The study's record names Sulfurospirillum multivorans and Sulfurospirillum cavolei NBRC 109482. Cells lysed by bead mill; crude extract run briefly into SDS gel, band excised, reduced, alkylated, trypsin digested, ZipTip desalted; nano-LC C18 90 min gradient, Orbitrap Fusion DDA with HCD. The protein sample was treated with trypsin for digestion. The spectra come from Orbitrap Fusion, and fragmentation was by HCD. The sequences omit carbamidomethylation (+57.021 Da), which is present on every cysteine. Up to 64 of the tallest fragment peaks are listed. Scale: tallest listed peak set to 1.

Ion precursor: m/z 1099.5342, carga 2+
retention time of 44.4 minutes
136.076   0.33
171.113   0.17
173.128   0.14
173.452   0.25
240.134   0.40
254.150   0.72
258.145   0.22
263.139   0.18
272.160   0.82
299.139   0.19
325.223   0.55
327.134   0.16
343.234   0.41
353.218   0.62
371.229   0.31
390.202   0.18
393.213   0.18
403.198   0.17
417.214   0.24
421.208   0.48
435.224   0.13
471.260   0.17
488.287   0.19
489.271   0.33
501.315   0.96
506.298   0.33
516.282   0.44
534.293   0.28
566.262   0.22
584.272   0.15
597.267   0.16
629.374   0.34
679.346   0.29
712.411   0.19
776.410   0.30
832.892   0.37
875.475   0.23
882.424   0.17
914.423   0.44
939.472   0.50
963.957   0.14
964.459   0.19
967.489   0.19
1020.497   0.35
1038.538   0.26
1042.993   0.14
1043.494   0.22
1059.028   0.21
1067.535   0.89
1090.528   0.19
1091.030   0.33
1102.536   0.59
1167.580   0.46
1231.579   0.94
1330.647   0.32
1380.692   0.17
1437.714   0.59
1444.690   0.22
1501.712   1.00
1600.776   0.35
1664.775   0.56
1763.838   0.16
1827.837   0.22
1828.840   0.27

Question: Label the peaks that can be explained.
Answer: y4 at 501.32 | y5 +Q at 629.37 | y6 +M[Oxidation] at 776.41 | y7 +Y at 939.47 | y8 +Y at 1102.54 | y9 +E at 1231.58 | y10 +V at 1330.65 | y11 +N at 1444.69 | y12 +G at 1501.71 | y13 +Y at 1664.78 | y13^2 at 832.89 | y14 +Y at 1827.84 | y14^2 at 914.42 | y15^2 +V at 963.96 | y17^2 +GT at 1042.99 | b2 +IG at 171.11 | b3 +T at 272.16 | b4 +V at 371.23 | b5 +Y at 534.29 | b9 at 967.49 | y6-CH4SO at 712.41 | y7-CH4SO at 875.48 | y8-CH4SO at 1038.54 | y9-CH4SO at 1167.58 | y11-CH4SO at 1380.69 | y12-CH4SO at 1437.71 | y13-CH4SO at 1600.78 | y14-CH4SO at 1763.84 | y14-CH4SO^2 at 882.42 | b3-H2O at 254.15 | b4-H2O at 353.22 | b5-H2O at 516.28 | b6-H2O at 679.35 | a4 at 343.23 | a5 at 506.30 | precursor-CH4SO^2 at 1067.54 | precursor-H2O^2 at 1090.53 | precursor-NH3^2 at 1091.03 | int GTV-H2O at 240.13 | int GTV at 258.15 | int VY at 263.14 | int YY-CO at 299.14 | int YY at 327.13 | int GTVY at 421.21 | imm(Y) at 136.08 | y15^2 13C at 964.46 | y17^2 13C at 1043.49 | y14 13C at 1828.84

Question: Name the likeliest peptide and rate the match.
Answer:
1. IGTVYYGNVEYYM[Oxidation]QPTRK: 99%

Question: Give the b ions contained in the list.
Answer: b2, b3, b4, b5 and b9.

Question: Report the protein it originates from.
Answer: L-asparagine amidohydrolase (ansB, A0A2D3WDS0, Sulfurospirillum cavolei), residues 201 to 218 (other genes whose proteins hold it: 1).

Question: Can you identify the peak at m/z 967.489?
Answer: m/z: 967.489 | Ion: b9 | Description: the first 9 residues (IGTVYYGNV), charge 1+

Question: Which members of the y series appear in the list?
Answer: y4, y5, y6, y7, y8, y9, y10, y11, y12, y13, y14, y15 and y17.